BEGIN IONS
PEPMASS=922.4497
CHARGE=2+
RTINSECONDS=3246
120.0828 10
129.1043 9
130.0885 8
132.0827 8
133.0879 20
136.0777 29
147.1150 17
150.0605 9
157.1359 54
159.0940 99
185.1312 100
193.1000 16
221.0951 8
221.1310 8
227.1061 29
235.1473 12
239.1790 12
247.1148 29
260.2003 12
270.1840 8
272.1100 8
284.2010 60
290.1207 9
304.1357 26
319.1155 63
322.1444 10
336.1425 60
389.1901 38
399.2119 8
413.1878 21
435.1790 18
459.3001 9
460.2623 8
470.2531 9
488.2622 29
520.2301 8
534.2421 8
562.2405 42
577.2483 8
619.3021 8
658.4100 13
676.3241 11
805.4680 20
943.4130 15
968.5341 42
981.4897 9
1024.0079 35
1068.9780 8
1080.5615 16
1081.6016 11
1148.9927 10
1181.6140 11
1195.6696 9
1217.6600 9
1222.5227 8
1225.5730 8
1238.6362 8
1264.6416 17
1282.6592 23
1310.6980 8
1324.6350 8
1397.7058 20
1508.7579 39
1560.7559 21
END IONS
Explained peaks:
150.0605 y1 +M
336.1425 y2 +W
562.2405 y4 +PE
185.1312 b2 +AI
284.2010 b3 +V
981.4897 b9
1080.5615 b10 +V
1181.6140 b11 +T
1282.6592 b12 +T
1508.7579 b14 +PE
1264.6416 b12-H2O
157.1359 a2
227.1061 internal PE
413.1878 internal PEW
136.0777 immonium Y
159.0940 immonium W
ID: AIVYENGPHVTTPEWM
Est. probability: 99%
Theoretical neutral mass: 1842.8611 Da
Specificity: one end was not made by the enzyme
Residues whose order the peaks leave open: A1-I2, Y4-H9, P13-E14

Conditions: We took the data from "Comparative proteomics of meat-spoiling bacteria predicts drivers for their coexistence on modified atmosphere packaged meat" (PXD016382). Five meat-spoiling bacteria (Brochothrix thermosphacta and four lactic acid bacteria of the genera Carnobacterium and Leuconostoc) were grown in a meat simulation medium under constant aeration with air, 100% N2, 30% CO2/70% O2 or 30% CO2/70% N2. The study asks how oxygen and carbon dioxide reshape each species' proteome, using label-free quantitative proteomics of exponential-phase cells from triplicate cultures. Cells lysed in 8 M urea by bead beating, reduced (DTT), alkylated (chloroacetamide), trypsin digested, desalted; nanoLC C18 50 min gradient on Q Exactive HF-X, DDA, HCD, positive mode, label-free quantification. The enzyme used for digestion was trypsin. The mass spectrometer used was Q Exactive HF-X, with HCD as the fragmentation method.